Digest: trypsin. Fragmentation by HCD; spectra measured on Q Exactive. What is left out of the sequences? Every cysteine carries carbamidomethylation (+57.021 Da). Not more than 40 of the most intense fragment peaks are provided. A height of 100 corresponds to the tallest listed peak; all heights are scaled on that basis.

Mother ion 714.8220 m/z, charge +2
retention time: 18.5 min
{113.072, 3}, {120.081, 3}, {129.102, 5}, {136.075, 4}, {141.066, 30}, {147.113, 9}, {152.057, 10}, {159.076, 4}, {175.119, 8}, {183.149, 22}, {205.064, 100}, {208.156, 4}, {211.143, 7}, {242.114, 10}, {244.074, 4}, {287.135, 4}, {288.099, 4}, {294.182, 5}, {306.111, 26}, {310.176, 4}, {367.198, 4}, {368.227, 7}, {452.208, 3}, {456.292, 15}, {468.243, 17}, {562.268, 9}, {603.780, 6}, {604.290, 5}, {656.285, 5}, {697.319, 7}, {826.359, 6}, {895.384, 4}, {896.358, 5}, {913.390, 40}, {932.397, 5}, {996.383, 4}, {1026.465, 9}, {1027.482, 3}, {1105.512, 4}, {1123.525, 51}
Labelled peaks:
147.113  y1
310.176  y2
367.198  y3
468.243  y4
697.319  y6
826.359  y7
913.390  y8
1026.465  y9
1123.525  y10
562.268  y10^2
205.064  b2
306.111  b3
129.102  y1-18
895.384  y8-18
896.358  y8-17
1105.512  y10-18
603.780  y11-18^2
141.066  b2-64
242.114  b3-64
288.099  b3-18
159.076  int GT
183.149  int PI-28
211.143  int PI
656.285  int PISEND
136.075  immonium Y
Proposed peptides: {"M(ox)GTPISENDTGYK": "very strong, 99%"}
Modifications: oxidation on M1; Theoretical neutral mass: 1427.6239 Da; Matched intensity: 82%; Bonds covered: 10 of 12; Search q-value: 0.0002; Neutral mass: 1427.629 Da